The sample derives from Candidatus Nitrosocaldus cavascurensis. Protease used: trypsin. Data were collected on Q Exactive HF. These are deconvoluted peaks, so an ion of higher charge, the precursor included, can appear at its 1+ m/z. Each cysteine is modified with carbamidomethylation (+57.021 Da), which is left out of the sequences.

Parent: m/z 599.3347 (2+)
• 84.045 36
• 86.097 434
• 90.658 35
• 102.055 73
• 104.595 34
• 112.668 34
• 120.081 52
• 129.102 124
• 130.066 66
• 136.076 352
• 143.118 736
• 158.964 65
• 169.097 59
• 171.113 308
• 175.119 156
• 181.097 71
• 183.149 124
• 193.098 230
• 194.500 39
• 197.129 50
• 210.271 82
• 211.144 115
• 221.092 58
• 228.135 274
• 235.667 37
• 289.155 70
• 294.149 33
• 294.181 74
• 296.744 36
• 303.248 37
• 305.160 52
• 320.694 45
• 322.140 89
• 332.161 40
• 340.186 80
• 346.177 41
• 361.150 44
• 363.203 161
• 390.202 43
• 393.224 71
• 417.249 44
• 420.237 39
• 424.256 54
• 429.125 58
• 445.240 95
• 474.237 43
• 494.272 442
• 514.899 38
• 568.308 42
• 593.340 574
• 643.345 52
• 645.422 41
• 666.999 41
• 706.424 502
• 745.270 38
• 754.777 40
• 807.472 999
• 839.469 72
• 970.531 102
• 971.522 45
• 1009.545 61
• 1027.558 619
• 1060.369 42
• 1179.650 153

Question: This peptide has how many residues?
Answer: Residues: 11.

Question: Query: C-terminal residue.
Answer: Arginine, i.e. R.

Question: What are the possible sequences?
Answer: {"GLGYTLVTAFR": "99%"}

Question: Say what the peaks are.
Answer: 86.097 (L/I immonium) | 120.081 (F immonium) | 136.076 (Y immonium) | 143.118 (a2) | 171.113 (b2) | 175.119 (y1) | 193.098 (int GY-28) | 221.092 (int GY) | 228.135 (b3) | 305.160 (y2-17) | 322.140 (int GYT) | 393.224 (y3) | 474.237 (b5-18) | 494.272 (y4) | 593.340 (y5) | 706.424 (y6) | 807.472 (y7) | 970.531 (y8) | 971.522 (y8 iso1) | 1009.545 (y9-18) | 1027.558 (y9)

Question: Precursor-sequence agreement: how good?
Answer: The deviation from the calculated m/z of 599.3350 is -0.4 ppm.

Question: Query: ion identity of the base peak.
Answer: Assignment for m/z 807.472: y7, i.e. the last 7 residues (TLVTAFR), charge 1+.

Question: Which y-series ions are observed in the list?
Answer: y1, y3, y4, y5, y6, y7, y8 and y9.